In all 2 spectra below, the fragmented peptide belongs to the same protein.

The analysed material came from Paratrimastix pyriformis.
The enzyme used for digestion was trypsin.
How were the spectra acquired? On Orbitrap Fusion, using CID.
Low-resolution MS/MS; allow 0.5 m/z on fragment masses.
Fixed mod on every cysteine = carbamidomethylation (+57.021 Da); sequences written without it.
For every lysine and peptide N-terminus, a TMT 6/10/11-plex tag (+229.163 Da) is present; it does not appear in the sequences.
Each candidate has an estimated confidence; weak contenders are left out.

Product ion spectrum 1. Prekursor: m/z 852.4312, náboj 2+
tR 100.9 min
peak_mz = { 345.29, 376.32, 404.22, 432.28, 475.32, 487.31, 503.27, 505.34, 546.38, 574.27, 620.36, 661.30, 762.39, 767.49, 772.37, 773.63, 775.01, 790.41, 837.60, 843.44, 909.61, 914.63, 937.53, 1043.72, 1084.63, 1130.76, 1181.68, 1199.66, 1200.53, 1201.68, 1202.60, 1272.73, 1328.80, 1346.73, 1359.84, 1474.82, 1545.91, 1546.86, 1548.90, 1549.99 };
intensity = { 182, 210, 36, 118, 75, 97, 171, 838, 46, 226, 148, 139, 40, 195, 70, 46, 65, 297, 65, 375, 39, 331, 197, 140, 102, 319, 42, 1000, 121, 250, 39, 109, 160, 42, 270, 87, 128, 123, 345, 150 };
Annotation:
376.32 → y1 +K
505.34 → y2 +E
620.36 → y3 +D
767.49 → y4 +F
914.63 → y5 +F
1043.72 → y6 +E
1130.76 → y7 +S
1201.68 → y8 +A
1272.73 → y9 +A
1359.84 → y10 +S
345.29 → b1 +D
432.28 → b2 +S
503.27 → b3 +A
574.27 → b4 +A
661.30 → b5 +S
790.41 → b6 +E
937.53 → b7 +F
1084.63 → b8 +F
1199.66 → b9 +D
1328.80 → b10 +E
487.31 → y2-H2O
772.37 → b6-H2O
1181.68 → b9-H2O
404.22 → a2
475.32 → a3
546.38 → a4
762.39 → a6
909.61 → a7
843.44 → precursor-H2O++
1200.53 → b9 isotope
1202.60 → y8 isotope
Candidate: DSAASEFFDEK (99%)

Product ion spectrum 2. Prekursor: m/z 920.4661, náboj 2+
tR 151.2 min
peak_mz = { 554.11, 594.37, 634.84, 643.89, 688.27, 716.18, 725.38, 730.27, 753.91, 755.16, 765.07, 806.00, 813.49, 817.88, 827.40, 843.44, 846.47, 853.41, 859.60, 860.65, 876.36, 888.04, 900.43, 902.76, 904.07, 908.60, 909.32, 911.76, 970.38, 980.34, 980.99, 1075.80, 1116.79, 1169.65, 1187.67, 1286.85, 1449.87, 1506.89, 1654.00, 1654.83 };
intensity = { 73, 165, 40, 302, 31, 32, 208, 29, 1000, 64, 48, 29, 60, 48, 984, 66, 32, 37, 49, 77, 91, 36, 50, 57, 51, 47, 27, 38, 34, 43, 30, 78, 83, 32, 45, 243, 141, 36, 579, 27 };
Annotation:
853.41 → y8
843.44 → b5
900.43 → b6 +G
1116.79 → b8 +SE
1187.67 → b9 +A
1286.85 → b10 +V
1449.87 → b11 +Y
1506.89 → b12 +G
1654.00 → b13 +F
1169.65 → b9-H2O
911.76 → precursor-H2O++
1654.83 → b13 isotope
Candidate: IEEELGSEAVYGFPA (99%)

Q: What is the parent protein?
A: phosphopyruvate hydratase (PAPYR_1396, A0SNX4).

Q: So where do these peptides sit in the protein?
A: DSAASEFFDEK (244-254), IEEELGSEAVYGFPA (417-431).

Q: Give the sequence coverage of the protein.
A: The coverage comes to 26 of 440 residues, or 6%.